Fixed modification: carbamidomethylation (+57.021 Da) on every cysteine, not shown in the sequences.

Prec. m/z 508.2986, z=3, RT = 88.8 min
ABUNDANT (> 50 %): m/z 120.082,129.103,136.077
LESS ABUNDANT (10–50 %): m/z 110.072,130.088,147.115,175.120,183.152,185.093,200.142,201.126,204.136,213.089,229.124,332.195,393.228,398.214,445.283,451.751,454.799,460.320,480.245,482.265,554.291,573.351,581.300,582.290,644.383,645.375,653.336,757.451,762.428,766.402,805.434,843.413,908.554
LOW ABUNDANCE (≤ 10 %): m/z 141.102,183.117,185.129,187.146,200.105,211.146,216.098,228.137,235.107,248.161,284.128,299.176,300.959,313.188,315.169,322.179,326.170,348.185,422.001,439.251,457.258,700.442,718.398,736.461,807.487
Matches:
1. DPAVQAAILAQLNAK (99%)
Mods: none | Formula: C67H115N19O21 | Error: +14.7 ppm | Explained intensity: 37% | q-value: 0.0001 | Species: Homo sapiens | Order taken from the database: D1-P2, V4-A6, N13-A14
Identified fragments:
129.103	y1-H2O
653.336	b7
644.383	y6
582.290	b6
757.451	y7
445.283	y4
766.402	b8
147.115	y1
332.195	y3
573.351	y5
201.126	y2-NH3
200.142	y2-H2O
130.088	y1-NH3
213.089	b2
185.093	a2
284.128	b3
313.188	internal LAQ
315.169	y3-NH3
299.176	internal AVQ

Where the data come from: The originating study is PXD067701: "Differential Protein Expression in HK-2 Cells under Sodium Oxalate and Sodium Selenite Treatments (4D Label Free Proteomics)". Organism of origin: Homo sapiens. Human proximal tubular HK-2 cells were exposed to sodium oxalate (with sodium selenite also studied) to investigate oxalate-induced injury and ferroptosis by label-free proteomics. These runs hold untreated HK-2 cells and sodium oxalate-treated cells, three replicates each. The sample: strain: HK-2; material: cells. The digesting enzyme was trypsin. Spectra were acquired by HCD fragmentation; the instrument was Q Exactive.